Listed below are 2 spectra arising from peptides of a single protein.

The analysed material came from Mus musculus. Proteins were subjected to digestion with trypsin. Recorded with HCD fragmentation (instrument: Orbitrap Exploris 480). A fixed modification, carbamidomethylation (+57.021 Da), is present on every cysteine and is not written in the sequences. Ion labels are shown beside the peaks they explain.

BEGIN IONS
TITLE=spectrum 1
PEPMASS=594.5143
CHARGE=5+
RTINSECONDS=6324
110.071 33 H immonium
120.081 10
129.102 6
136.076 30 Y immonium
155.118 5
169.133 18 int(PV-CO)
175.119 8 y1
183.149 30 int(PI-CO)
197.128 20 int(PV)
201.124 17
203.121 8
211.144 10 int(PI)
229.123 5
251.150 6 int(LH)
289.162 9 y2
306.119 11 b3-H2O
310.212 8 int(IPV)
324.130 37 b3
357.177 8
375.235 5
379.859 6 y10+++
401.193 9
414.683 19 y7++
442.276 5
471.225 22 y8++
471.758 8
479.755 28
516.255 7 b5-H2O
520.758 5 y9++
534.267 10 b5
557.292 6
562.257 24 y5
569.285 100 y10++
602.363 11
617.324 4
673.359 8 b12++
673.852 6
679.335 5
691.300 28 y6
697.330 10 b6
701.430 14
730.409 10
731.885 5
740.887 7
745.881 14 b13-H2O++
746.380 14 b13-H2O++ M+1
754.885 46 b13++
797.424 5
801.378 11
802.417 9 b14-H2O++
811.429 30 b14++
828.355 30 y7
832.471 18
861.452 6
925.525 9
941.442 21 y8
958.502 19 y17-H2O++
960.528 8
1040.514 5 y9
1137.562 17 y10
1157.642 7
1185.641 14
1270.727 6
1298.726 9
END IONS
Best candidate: EGHPIYPQLRPGYIPIPVLHEGSENR (almost certain)
Probably co-isolated: DLQMVNISLR/2 at m/z 594.83, with b3 357.18, y3 375.24, y5 602.36, y6 701.43, y7 832.47, y8 960.53

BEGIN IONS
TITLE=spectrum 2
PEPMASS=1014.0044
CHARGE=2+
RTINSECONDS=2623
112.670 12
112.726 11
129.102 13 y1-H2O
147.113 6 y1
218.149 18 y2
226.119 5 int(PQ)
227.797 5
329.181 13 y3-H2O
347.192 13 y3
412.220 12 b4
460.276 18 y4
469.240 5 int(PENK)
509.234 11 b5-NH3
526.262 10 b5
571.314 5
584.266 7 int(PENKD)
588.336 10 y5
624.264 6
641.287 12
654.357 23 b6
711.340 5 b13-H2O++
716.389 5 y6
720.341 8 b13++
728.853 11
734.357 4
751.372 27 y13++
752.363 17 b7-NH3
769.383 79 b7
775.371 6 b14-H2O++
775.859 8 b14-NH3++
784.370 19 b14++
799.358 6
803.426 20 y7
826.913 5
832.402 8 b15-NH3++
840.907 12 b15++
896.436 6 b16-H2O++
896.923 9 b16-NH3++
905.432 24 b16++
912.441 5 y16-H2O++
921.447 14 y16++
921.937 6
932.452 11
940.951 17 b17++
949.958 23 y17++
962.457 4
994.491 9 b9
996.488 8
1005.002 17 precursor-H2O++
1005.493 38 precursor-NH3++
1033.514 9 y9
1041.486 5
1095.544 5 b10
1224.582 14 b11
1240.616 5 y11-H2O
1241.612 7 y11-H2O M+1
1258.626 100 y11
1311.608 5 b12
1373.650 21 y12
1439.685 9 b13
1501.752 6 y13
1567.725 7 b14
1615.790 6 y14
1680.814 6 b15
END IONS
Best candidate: KGPENKDPQTESQQLEAK (almost certain)

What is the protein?
BAG family molecular chaperone regulator 3 (Bag3, Q9JLV1).

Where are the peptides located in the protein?
EGHPIYPQLRPGYIPIPVLHEGSENR (83-108), KGPENKDPQTESQQLEAK (540-557).

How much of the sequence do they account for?
Residue count: 44 covered of 577 total (8%).